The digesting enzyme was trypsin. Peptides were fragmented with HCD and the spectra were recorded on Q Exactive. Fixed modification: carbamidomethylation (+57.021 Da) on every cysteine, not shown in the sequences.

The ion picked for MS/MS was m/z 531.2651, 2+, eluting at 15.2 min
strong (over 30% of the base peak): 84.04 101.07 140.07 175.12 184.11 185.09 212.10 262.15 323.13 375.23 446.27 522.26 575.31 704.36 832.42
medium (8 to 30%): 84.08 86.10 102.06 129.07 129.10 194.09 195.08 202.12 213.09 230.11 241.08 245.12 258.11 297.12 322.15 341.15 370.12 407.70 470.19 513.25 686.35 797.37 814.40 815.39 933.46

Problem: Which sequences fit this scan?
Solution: QTQEEAISR
Chance of being right: 99%

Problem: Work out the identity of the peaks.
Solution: 175.12 = y1; 262.15 = y2; 375.23 = y3; 446.27 = y4; 575.31 = y5; 704.36 = y6; 832.42 = y7; 933.46 = y8; 230.11 = b2; 245.12 = y2-NH3; 686.35 = y6-H2O; 814.40 = y7-H2O; 815.39 = y7-NH3; 407.70 = y7-H2O^2; 212.10 = b2-H2O; 213.09 = b2-NH3; 341.15 = b3-NH3; 470.19 = b4-NH3; 101.07 = a1; 202.12 = a2; 522.26 = precursor-H2O^2; 258.11 = int. QE; 84.04 = imm. E-H2O; 86.10 = imm. L/I; 102.06 = imm. E

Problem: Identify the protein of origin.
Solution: Pyruvate:ferredoxin oxidoreductase (nifJ, E6MEU9, Pseudoramibacter alactolyticus), residues 1158 to 1166.

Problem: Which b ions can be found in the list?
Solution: b2.

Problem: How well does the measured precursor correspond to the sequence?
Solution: Taking 531.2647 as the calculated m/z, the error equals +0.7 ppm.

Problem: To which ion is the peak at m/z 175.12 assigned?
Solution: Identity of m/z 175.12: y1 - the last residue (R), charge 1+.